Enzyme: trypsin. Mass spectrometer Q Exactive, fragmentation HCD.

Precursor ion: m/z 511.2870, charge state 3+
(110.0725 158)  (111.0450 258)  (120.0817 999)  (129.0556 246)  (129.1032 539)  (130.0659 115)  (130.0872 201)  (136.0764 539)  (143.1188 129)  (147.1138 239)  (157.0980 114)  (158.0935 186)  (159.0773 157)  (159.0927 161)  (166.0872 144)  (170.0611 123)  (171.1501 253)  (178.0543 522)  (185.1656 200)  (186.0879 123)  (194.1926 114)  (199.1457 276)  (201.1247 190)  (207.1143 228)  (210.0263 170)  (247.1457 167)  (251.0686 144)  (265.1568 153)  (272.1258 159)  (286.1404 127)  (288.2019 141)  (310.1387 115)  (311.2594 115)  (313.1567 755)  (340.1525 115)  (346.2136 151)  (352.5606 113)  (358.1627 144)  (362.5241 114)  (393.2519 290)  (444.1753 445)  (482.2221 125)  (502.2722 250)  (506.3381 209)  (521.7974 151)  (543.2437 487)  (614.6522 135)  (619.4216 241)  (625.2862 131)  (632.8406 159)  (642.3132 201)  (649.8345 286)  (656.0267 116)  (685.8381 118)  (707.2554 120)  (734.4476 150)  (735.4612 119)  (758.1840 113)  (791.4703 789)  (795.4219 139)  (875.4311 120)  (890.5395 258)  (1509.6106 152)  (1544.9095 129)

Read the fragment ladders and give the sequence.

Precursor m/z 511.2870, charge 3+, neutral mass 1530.839 Da.

From the C-terminus, the y series, with water plus one proton (19.018) as its origin:
y1 147.1138: +128.0960 = K
y3 393.2519: +246.1381 = a mass that would fit F + V
y4 506.3381: +113.0862 = L/I
y5 619.4216: +113.0835 = L/I
y6 734.4476: +115.0260 = D
y7 791.4703: +57.0227 = G
y8 890.5395: +99.0692 = V
Remainder from the last y ion to MH+: 641.31 = an open gap

b fragments, read from the N-terminus, starting with one proton (1.007):
b2 186.0879: +185.0806 = a mass that would fit A + N, or G + Q
b4 444.1753: +258.0874 = a mass that would fit E + E
b5 543.2437: +99.0684 = V
b6 642.3132: +99.0695 = V

Sequence with mass gaps: <gap 185.0806><gap 258.0874>VVVGDLL<gap 246.1381>K. L stands for leucine or isoleucine, which have the same mass.

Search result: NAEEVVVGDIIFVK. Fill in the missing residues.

185.0806 Da is NA, whose residues add up to 185.080.
258.0874 Da is EE, whose residues add up to 258.085.
246.1381 Da is FV, whose residues add up to 246.137.
The whole peptide comes to 1530.829 Da, against 1530.839 measured.

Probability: 0.99
Matched peaks: 120.0817 = immonium F, 129.1032 = y1-H2O, 130.0872 = y1-NH3, 147.1138 = y1, 158.0935 = a2, 186.0879 = b2, 272.1258 = internal-VGD, 286.1404 = internal-GDI, 340.1525 = internal-EEV-H2O, 358.1627 = internal-EEV, 393.2519 = y3, 444.1753 = b4, 506.3381 = y4, 543.2437 = b5, 619.4216 = y5, 625.2862 = b6-NH3, 642.3132 = b6, 734.4476 = y6, 791.4703 = y7, 890.5395 = y8